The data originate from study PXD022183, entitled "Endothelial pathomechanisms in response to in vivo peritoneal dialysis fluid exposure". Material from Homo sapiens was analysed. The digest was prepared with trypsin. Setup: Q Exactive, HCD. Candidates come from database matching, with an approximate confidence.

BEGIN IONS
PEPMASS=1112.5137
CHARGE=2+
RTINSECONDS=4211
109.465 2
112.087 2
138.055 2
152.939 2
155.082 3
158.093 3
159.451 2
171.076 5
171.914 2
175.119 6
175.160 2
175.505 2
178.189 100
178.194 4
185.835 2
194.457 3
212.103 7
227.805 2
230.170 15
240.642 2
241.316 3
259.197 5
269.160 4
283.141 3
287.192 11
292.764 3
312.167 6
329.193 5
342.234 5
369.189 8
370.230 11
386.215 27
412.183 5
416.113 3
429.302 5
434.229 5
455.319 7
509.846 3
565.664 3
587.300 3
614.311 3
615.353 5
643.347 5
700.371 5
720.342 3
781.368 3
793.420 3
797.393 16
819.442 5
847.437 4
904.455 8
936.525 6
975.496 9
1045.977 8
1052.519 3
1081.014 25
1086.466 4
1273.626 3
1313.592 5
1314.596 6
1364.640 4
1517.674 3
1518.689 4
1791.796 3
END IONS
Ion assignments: y1 +R (175.119) | y3 +PG (329.193) | y4 +G (386.215) | y8 (797.393) | y10 +C(+57.02)E (1086.466) | y13 +GAV (1313.592) | y15 +GF (1517.674) | b1 +(+229.16)-G (287.192) | b2 +M(+15.99) (434.229) | y1-NH3 (158.093) | y3-NH3 (312.167) | y4-NH3 (369.189) | b2-CH4SO (370.230) | b4-CH4SO (643.347) | b5-CH4SO (700.371) | b6-CH4SO (847.437) | b7-CH4SO (904.455) | b8-CH4SO (975.496) | a1 (259.197) | internal-GPG (212.103) | internal-PNA (283.141) | internal-EPNA (412.183) | immonium R-NH3 (112.087) | intact tag (230.170) | y13 isotope (1314.596) | y15 isotope (1518.689)
Suggested sequence: (+229.16)-GM(+15.99)LC(+57.02)GFGAVC(+57.02)EPNAEGPGR 0.99
Modified residues: a TMT 6/10/11-plex tag on the N-terminus, oxidation on M2, carbamidomethylation on C4 and carbamidomethylation on C10 | Mass error: +2.5 ppm | Share of listed intensity explained: 43% | Cleavages seen: 9 of 18 | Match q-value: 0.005 | Organism: Homo sapiens | Precursor neutral mass: 2223.013 Da | Residues whose order the peaks leave open: L3-C4, G5-F6, G7-V9, C10-E11, P12-E15, P17-G18